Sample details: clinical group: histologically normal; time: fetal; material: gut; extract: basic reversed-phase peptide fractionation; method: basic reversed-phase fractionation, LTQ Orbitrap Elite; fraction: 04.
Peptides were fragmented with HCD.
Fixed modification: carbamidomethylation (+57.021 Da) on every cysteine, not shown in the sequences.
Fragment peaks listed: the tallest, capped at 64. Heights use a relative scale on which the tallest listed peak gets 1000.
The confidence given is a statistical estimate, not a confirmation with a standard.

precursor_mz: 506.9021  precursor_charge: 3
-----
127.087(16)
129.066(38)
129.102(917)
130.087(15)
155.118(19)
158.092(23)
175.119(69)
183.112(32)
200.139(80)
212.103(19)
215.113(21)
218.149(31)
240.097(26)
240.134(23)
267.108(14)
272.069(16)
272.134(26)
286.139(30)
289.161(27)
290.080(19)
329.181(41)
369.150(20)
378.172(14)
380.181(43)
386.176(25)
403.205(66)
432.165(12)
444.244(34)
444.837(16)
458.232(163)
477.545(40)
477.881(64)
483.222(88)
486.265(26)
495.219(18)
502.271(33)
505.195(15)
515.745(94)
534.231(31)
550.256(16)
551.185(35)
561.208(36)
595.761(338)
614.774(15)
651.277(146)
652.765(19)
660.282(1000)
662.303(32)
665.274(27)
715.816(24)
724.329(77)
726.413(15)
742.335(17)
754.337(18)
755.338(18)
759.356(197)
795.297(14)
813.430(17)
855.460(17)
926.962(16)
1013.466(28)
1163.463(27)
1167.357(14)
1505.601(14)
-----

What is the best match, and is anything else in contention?
AKECDRPCVNGGR
Estimated probability: 99%
Could also be: none

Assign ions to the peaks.
y1-NH3 158.092, y1 175.119, b2-NH3 183.112, b2 200.139, y2-NH3 215.113, EC-H2O internal 272.069, y3-NH3 272.134, y3 289.161, EC internal 290.080, b3 329.181, y7(2+) 380.181, y4-NH3 386.176, y4 403.205, CDR internal 432.165, y8(2+) 458.232, y12(3+) 483.222, y5 502.271, y9(2+) 515.745, ECDR internal 561.208, y10(2+) 595.761, y11-H2O(2+) 651.277, y11(2+) 660.282, y6 662.303, y12-NH3(2+) 715.816, y12(2+) 724.329, b6-H2O 742.335, y7 759.356, y9-NH3 1013.466